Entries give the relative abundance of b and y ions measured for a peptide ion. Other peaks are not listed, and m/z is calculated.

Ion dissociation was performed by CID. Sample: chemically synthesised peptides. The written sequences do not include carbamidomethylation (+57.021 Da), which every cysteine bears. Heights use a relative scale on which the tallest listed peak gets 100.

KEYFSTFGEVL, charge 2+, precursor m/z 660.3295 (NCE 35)
231.170	14	y(2)
258.145	3	b(2)
417.234	5	y(4)
421.208	10	b(3)
545.248	26	b(9)^2
564.303	11	y(5)
568.277	32	b(4)
594.782	100	b(10)^2
752.383	14	y(7)
756.356	12	b(6)
899.451	6	y(8)
903.425	20	b(7)
960.446	3	b(8)
1062.514	3	y(9)
1089.489	61	b(9)
1188.557	17	b(10)

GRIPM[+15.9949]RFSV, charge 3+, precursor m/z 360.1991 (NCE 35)
118.086	7	y(1)
205.118	5	y(2)
212.637	2	b(4)^2
214.130	2	b(2)
254.648	3	y(4)^2
286.155	9	b(5)^2
327.214	15	b(3)
328.165	2	y(5)^2
352.187	4	y(3)
364.205	2	b(6)^2
376.692	21	y(6)^2
433.234	1	y(7)^2
437.739	28	b(7)^2
481.255	100	b(8)^2
508.288	8	y(4)
655.323	1	y(5)

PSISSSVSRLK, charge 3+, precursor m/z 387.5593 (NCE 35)
130.602	7	y(2)^2
147.113	7	y(1)
185.092	17	b(2)
252.169	8	y(4)^2
260.197	8	y(2)
298.176	4	b(3)
301.703	16	y(5)^2
345.219	11	y(6)^2
416.298	6	y(3)
432.251	45	y(8)^2
451.241	16	b(9)^2
472.240	4	b(5)
488.793	79	y(9)^2
503.330	57	y(4)
507.783	7	b(10)^2
532.309	100	y(10)^2
559.272	10	b(6)
602.398	12	y(5)
689.430	4	y(6)
776.462	3	y(7)
863.495	4	y(8)

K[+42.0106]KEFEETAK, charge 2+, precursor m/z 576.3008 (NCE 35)
218.150	6	y(2)
299.208	33	b(2)
319.198	17	y(3)
428.250	21	b(3)
448.240	20	y(4)
467.729	2	b(7)^2
491.248	7	y(8)^2
503.248	2	b(8)^2
704.361	15	b(5)
724.351	39	y(6)
833.404	15	b(6)
853.394	100	y(7)
934.452	9	b(7)
981.489	13	y(8)
1005.489	22	b(8)

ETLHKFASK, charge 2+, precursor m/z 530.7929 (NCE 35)
305.182	12	y(3)
359.206	25	y(6)^2
415.748	100	y(7)^2
452.250	50	y(4)
457.740	50	b(8)^2
466.272	62	y(8)^2
481.241	38	b(4)
580.345	50	y(5)
717.404	38	y(6)
827.441	25	b(7)
830.488	12	y(7)
914.473	25	b(8)

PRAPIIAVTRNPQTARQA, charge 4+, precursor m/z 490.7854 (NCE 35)
187.611	2	y(3)^2
254.161	5	b(2)
268.171	4	b(5)^2
273.653	1	y(5)^2
325.198	27	b(3)
359.229	4	b(10)^3
360.232	62	b(7)^2
374.215	3	y(3)
386.209	20	y(7)^2
397.244	1	b(11)^3
409.766	37	b(8)^2
414.562	29	y(11)^3
422.251	2	b(4)
429.595	6	b(12)^3
438.241	33	y(12)^3
443.230	2	y(8)^2
445.252	6	y(4)
460.290	20	b(9)^2
472.281	14	b(13)^3
475.936	16	y(13)^3
505.963	7	b(14)^3
513.630	2	y(14)^3
521.281	29	y(9)^2
535.335	39	b(5)
538.340	5	b(10)^2
546.299	16	y(5)
569.660	3	y(16)^3
571.805	100	y(10)^2
581.676	3	b(16)^3
595.362	33	b(11)^2
621.339	58	y(11)^2
621.694	56	y(17)^3
624.362	18	b(17)^3
643.888	1	b(12)^2
648.419	47	b(6)
656.858	85	y(12)^2
707.917	3	b(13)^2
713.400	6	y(13)^2
719.456	26	b(7)
793.960	1	b(15)^2